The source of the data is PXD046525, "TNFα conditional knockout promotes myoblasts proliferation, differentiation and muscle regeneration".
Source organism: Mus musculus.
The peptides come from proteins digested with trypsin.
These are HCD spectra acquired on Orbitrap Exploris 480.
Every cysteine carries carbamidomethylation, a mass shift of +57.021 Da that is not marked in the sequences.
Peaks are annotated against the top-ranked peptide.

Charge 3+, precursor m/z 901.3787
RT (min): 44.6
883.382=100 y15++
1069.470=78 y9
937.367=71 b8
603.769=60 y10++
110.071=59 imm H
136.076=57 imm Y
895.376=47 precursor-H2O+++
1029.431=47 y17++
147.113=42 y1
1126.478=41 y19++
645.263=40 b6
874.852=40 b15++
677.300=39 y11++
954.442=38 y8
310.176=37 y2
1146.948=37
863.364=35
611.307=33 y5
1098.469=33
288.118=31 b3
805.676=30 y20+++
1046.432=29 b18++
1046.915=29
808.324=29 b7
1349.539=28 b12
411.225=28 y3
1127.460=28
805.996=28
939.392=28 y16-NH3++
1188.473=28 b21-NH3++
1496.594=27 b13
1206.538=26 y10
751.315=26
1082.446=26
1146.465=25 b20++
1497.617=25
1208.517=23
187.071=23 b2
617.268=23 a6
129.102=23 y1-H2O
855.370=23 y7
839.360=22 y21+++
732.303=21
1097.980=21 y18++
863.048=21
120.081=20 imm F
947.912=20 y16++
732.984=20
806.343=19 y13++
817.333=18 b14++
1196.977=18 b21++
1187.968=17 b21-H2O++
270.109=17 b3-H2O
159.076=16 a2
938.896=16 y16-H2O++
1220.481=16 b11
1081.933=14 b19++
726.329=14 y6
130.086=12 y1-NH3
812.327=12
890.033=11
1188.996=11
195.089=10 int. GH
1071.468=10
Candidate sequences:
- N[+0.9840]ATYGHYEPGEEFHDVEDAETYK, probability 98%
Chemical formula: C119H160N28O45; Calculated mass: 2701.1092 Da; Mass error: +1.9 ppm; Explained intensity: 79%; Backbone bonds with an ion: 20 of 22; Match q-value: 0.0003; Protein match: Reticulocalbin-3 (Rcn3, Q8BH97); Residues: 140-162; Species: Mus musculus; Neutral mass: 2701.114 Da